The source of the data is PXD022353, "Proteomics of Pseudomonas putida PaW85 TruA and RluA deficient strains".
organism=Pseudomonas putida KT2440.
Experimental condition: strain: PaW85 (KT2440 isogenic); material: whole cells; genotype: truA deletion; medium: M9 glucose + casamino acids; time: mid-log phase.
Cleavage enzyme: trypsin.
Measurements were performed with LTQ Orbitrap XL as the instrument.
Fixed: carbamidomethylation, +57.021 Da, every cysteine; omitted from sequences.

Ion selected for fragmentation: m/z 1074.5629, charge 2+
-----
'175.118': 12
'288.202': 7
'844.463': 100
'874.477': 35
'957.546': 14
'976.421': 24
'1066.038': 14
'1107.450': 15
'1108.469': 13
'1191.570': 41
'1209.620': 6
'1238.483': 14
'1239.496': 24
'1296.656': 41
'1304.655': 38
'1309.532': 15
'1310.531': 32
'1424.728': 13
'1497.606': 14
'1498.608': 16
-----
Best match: TANNPLLQSHDLPPFSQIR
Reliability: high
Formula: C95H150N28O29
Mass error: -0.5 ppm
Explained intensity: 66%
Bond coverage: 8 of 18
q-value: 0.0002
Protein's organism: Pseudomonas putida
Peak assignments:
ion	m/z
y1	175.118
y2	288.202
y7	844.463
y15++	874.477
y8	957.546
parent-NH3++	1066.038
b11	1191.570
y10	1209.620
y11	1296.656
b12	1304.655
y12	1424.728